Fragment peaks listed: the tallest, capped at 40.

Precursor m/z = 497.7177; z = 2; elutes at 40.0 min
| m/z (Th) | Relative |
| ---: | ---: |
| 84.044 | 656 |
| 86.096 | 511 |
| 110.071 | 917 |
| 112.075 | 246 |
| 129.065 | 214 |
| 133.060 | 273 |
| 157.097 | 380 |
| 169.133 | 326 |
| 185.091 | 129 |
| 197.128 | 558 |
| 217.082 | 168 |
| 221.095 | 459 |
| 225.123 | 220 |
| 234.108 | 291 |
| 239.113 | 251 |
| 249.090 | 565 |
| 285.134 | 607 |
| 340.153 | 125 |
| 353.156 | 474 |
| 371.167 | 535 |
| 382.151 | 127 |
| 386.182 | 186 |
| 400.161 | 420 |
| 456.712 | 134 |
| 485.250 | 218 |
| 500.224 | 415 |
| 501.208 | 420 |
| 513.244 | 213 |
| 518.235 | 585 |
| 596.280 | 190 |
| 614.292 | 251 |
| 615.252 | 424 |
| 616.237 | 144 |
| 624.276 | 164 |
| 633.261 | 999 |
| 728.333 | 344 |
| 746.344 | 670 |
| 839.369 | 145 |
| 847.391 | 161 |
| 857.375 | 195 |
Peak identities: y1 +N = 133.060; y2 +T = 234.108; y3 +H = 371.167; y4 +F = 518.235; y5 +D = 633.261; y6 +L = 746.344; y7 +T = 847.391; b2 +M[Oxidation]T = 249.090; y2-NH3 = 217.082; y3-H2O = 353.156; y4-H2O = 500.224; y4-NH3 = 501.208; y5-H2O = 615.252; y5-NH3 = 616.237; y6-H2O = 728.333; b2-CH4SO = 185.091; a2 = 221.095; internal-HT = 239.113; internal-FH = 285.134; internal-FHT = 386.182; internal-DFH = 400.161; internal-LDFH = 513.244; immonium L/I = 86.096; immonium H = 110.071
Candidate peptides: {"M[Oxidation]TLDFHTN": 0.99}
Mods: oxidation on M1; Precursor error: -1.7 ppm; Bond coverage: 7 of 7; Observed mass: 993.421 Da; Stretches of unproven order: none

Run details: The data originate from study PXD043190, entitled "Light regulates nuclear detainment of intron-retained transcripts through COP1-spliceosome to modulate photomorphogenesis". Species: Arabidopsis thaliana. Experimental condition: genotype: DCS1 overexpression (YFP tag); treatment: immunoprecipitation bait DCS1 (YFP tag). Protease for the digest: trypsin. Acquisition: HCD on Orbitrap Fusion.